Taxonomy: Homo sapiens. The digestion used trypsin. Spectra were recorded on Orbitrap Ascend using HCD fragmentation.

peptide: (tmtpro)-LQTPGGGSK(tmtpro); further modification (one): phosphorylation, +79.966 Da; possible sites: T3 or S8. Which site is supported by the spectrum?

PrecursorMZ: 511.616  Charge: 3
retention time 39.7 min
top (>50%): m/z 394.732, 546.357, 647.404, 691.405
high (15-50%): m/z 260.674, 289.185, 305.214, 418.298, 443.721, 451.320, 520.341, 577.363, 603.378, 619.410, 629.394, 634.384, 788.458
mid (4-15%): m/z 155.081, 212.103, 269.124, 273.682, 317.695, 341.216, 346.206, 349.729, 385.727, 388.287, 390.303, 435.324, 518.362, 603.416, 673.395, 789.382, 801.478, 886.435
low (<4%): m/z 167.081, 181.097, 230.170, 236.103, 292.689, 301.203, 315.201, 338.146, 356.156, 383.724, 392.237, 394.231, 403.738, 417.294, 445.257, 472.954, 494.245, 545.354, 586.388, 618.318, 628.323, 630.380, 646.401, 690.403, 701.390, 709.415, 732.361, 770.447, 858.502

With the modification at S8, the peptide reads (tmtpro)-LQTPGGGS(ph)K(tmtpro). S8 fits y6(2+) at 443.721, b3 at 647.404 and y5 at 789.382; the alternative, T3, fails to.

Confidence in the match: 0.99
Labelled peaks:
mz,ion
155.081,int(PG)
212.103,int(PGG)
260.674,y2-H3PO4(2+)
269.124,int(PGGG)
289.185,y3-H3PO4(2+)
305.214,cleaved tag
317.695,y4-H3PO4(2+)
346.206,y5-H3PO4(2+)
390.303,a1
394.732,y6-H3PO4(2+)
418.298,b1
443.721,y6(2+)
445.257,y7-H3PO4(2+)
451.320,y1
494.245,y7(2+)
518.362,a2
520.341,y2-H3PO4
546.357,b2
577.363,y3-H3PO4
618.318,y2
619.410,a3
629.394,b3-H2O
630.380,b3-NH3
634.384,y4-H3PO4
647.404,b3
691.405,y5-H3PO4
732.361,y4
788.458,y6-H3PO4
789.382,y5
801.478,b5
858.502,b6
886.435,y6